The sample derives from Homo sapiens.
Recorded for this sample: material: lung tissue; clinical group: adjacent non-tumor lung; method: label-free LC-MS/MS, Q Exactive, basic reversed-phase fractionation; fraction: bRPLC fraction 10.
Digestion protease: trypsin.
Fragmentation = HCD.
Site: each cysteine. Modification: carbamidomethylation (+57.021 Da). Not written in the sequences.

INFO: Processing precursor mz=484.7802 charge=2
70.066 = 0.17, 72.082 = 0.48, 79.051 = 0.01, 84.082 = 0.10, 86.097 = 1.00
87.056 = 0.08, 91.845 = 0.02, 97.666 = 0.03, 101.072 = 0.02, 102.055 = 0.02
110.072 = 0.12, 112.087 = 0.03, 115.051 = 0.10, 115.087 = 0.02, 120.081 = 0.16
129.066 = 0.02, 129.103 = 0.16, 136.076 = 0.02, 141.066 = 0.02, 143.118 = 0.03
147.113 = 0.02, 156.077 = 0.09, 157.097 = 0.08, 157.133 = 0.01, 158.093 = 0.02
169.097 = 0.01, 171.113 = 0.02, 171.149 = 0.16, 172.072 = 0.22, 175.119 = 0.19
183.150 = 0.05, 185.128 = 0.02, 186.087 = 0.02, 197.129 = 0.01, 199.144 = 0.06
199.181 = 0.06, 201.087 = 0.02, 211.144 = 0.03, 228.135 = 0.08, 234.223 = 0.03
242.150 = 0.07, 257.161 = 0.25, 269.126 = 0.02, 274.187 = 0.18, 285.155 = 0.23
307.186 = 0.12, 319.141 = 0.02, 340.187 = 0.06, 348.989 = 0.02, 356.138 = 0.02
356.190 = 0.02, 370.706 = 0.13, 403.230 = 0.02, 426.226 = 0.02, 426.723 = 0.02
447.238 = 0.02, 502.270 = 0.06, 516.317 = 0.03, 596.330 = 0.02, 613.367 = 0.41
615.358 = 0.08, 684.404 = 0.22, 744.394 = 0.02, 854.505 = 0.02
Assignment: [Carbamyl]-AGLAPLEVR - very strong
Precursor mass error: +0.8 ppm | Explained intensity: 70% | Bond coverage: 8 of 8 | Organism: Homo sapiens | Precursor neutral mass: 967.546 Da | Order not shown by the fragments: none
Peaks accounted for: immonium P = 70.066, immonium V = 72.082, immonium L/I = 86.097, a1 = 87.056, immonium E = 102.055, immonium R-NH3 = 112.087, b1 = 115.051, int(GL-CO) = 143.118, int(LA-CO) = 157.133, y1-NH3 = 158.093, int(AP) = 169.097, int(GL) = 171.113, b2 = 172.072, y1 = 175.119, int(PL-CO) = 183.150, int(LA) = 185.128, int(PL) = 211.144, int(GLA) = 242.150, a3 = 257.161, y2 = 274.187, b3 = 285.155, y5^2 = 307.186, int(PLE) = 340.187, b4 = 356.190, y3 = 403.230, y4 = 516.317, y5 = 613.367, y6 = 684.404, y8 = 854.505